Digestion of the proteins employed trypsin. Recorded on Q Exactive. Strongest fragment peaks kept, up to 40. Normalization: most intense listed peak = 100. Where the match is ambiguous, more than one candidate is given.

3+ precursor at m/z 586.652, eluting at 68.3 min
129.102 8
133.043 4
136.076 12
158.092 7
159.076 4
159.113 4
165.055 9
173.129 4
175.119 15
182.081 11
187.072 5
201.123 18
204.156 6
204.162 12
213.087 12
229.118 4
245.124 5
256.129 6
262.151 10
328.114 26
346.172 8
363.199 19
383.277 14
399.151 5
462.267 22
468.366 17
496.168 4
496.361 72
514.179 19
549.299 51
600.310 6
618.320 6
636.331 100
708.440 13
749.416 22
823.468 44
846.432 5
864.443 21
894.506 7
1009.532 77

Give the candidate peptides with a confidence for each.
RILLPDDADLSSVTSR - 99%

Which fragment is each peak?
636.331	y6
1009.532	b9
496.361	b4
549.299	y5
823.468	b7
328.114	int(PDD)
749.416	y7
462.267	y4
864.443	y8
363.199	y3
514.179	int(PDDAD)
201.123	int(LS)
468.366	a4
175.119	y1
383.277	b3
708.440	b6
213.087	int(PD)
262.151	y2
346.172	y3-17
894.506	b8
158.092	y1-17
618.320	y6-18
187.072	int(DA)
399.151	int(PDDA)
245.124	y2-17
846.432	y8-18
159.076	int(DA-28)
229.118	int(DL)
173.129	int(LS-28)

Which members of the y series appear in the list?
y1, y2, y3, y4, y5, y6, y7 and y8.

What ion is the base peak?
The peak at m/z 636.331 belongs to y6, i.e. the last 6 residues (SSVTSR), charge 1+.